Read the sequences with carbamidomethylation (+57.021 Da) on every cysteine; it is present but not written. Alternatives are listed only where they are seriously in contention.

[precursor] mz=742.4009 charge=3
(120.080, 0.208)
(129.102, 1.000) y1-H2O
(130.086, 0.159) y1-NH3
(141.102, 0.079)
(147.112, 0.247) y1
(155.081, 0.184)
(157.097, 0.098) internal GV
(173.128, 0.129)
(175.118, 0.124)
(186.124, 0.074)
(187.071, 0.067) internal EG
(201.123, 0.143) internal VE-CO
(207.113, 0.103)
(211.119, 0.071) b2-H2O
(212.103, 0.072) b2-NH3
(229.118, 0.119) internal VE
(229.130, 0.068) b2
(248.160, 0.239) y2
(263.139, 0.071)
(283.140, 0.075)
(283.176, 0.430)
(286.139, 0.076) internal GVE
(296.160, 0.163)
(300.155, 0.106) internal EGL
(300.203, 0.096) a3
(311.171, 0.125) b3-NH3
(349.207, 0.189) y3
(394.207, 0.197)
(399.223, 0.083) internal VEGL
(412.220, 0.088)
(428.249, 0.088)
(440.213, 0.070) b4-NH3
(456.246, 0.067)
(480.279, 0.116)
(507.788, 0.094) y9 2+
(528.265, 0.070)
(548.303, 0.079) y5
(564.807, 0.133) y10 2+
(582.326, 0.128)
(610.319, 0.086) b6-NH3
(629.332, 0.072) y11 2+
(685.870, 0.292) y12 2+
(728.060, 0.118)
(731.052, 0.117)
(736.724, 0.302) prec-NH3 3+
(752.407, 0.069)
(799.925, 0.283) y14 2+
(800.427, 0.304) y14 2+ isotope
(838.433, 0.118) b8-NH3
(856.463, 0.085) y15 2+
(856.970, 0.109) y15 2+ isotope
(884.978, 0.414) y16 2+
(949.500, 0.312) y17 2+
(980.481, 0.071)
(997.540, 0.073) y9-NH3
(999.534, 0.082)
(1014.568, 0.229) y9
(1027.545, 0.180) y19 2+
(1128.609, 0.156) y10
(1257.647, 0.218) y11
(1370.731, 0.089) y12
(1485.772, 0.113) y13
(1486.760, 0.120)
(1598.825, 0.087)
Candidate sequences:
  [Carbamyl]-KGVEGLIDIENPNRVAQTTK, probability 99%
Modifications: carbamylation on the N-terminus
Elemental formula: C94H161N29O33
Organism: Homo sapiens
Order taken from the database: P12-V15, A16-Q17

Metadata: The analysed material came from Homo sapiens. Conditions of this sample: clinical group: histologically normal; time: fetal; material: testis; extract: basic reversed-phase peptide fractionation; method: basic reversed-phase fractionation, LTQ Orbitrap Elite; fraction: 04. Digestion: trypsin. Precursor fragmentation: HCD.